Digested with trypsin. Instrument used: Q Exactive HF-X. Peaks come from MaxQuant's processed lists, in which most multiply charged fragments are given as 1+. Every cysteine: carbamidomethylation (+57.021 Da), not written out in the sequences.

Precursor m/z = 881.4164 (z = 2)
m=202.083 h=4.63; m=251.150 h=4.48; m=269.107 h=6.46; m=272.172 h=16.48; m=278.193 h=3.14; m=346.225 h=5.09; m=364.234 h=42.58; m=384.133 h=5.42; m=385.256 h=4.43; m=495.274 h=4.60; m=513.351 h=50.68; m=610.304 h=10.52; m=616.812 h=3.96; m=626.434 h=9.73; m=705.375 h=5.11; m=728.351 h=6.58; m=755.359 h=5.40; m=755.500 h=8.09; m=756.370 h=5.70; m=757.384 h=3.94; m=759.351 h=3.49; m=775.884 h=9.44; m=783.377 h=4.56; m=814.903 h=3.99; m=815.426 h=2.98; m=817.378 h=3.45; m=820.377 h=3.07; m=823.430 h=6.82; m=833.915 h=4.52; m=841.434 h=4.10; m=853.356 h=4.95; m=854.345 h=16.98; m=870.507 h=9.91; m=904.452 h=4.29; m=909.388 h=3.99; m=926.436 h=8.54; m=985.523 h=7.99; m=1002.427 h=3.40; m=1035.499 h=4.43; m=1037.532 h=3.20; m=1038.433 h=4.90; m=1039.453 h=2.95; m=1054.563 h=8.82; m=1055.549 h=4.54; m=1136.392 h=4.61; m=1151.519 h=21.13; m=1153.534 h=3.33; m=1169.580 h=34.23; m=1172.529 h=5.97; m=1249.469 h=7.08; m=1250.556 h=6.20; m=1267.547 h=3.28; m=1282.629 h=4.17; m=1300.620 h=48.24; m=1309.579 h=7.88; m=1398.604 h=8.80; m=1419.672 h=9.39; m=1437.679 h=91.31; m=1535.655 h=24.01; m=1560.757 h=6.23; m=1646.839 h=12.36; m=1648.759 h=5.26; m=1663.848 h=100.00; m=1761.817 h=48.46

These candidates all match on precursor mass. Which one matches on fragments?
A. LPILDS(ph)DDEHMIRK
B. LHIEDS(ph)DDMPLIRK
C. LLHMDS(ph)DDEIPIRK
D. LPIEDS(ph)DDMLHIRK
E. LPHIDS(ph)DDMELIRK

Answer: C, LLHMDS(ph)DDEIPIRK. Matches (b and y ions) = 1 for A, 7 for B, 13 for C, 2 for D and 1 for E.

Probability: 0.99
Assigned peaks:
* 251.15 = int. LH
* 269.11 = int. HM
* 346.23 = b3-H2O
* 364.23 = b3
* 384.13 = int. HMD
* 495.27 = b4
* 513.35 = y4
* 610.30 = b5
* 626.43 = y5
* 775.88 = y13-H3PO4(2+)
* 870.51 = y7
* 909.39 = b8-H3PO4
* 985.52 = y8
* 1038.43 = b9-H3PO4
* 1039.45 = b9-H3PO4+i
* 1054.56 = y9-H3PO4
* 1055.55 = y9-H3PO4+i
* 1136.39 = b9
* 1151.52 = b10-H3PO4
* 1169.58 = y10-H3PO4
* 1249.47 = b10
* 1250.56 = y10-NH3
* 1267.55 = y10
* 1300.62 = y11-H3PO4
* 1398.60 = y11
* 1437.68 = y12-H3PO4
* 1535.66 = y12
* 1648.76 = y13
* 1761.82 = prec